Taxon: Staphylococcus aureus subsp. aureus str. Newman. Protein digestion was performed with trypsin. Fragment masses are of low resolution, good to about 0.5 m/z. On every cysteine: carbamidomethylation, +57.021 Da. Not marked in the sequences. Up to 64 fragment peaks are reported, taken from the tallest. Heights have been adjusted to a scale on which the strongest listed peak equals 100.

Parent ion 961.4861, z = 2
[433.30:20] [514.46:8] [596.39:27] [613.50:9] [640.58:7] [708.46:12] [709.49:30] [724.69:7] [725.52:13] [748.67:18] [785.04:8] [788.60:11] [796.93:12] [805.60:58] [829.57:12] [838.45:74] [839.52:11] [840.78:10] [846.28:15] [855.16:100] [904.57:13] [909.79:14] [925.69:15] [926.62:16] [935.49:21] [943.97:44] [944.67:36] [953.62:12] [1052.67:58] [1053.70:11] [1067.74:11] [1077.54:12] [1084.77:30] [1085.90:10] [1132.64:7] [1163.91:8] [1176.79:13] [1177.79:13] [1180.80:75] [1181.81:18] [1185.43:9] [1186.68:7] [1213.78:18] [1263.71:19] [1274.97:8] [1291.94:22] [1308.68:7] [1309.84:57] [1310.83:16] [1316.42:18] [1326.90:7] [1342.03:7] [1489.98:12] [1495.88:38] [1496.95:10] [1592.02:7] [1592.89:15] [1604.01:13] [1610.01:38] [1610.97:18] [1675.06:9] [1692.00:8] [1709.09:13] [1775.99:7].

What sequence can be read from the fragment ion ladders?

Precursor m/z = 961.4861, charge = 2+, neutral mass = 1920.958 Da.

Here is the y series, read from the C-terminus and starting from water plus a proton (19.018):
y(n) 433.30: +414.28 = a gap, left open
y(n) 709.49: +276.19 = a gap that may be E + F, or E + M(+15.99), or L/I + Y (this step gives no order)
y(n) 838.45: +128.96 = E
y(n) 953.62: +115.17 = D
y(n) 1052.67: +99.05 = V
y(n) 1180.80: +128.13 = K/Q
y(n) 1309.84: +129.04 = E
y(n) 1495.88: +186.04 = W
y(n) 1610.01: +114.13 = N
y(n) 1709.09: +99.08 = V
Whole peptide (MH+) minus the last y ion: 212.87 = a gap that may be G + R, or N + V (this step gives no order)

b series, reading in from the N-terminus, initial value a proton (1.007):
b(n) 613.50: +612.49 = a gap, left open
b(n) 1084.77: +471.27 = a gap, left open
b(n) 1213.78: +129.01 = E
b(n) 1326.90: +113.12 = L/I
b(n) 1489.98: +163.08 = Y
b(n) 1604.01: +114.03 = N
b(n) 1675.06: +71.05 = A
b(n) 1775.99: +100.93 = T
Remainder from the last b ion to MH+ minus water: 127.96 = K/Q

Together the steps give {212.87}VNWE(K/Q)VDELYNAT(K/Q), with each open stretch written as its mass. Leu and Ile weigh the same, so both are written L.

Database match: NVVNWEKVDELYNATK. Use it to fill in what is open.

- NV: calculated 213.111, observed 212.87
Calculated mass 1920.958 Da; observed 1920.958 Da.

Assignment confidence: 99%
Assigned peaks: 855.16 [y14^2] | 1180.80 [y10] | 838.45 [y7] | 805.60 [y13^2] | 1052.67 [y9] | 1309.84 [y11] | 1495.88 [y12] | 1610.01 [y13] | 709.49 [y6] | 1084.77 [b9] | 596.39 [y5 or b5-17] | 935.49 [y8-18] | 433.30 [y4] | 1213.78 [b10] | 748.67 [y12^2] | 1610.97 [y13 isotope] | 1181.81 [y10 isotope] | 1310.83 [y11 isotope] | 846.28 [y14-18^2] | 1592.89 [y13-17] | 904.57 [y15^2] | 1709.09 [y14] | 1604.01 [b13] | 725.52 [b6-17] | 953.62 [y8] | 1489.98 [b12] | 839.52 [y7 isotope] | 1053.70 [y9 isotope] | 1067.74 [b9-17] | 1496.95 [y12 isotope] | 1085.90 [b9 isotope] | 613.50 [b5] | 1675.06 [b14] | 1692.00 [y14-17] | 1163.91 [y10-17] | 1592.02 [y13-18] | 1308.68 [b11-18] | 1775.99 [b15] | 1326.90 [b11]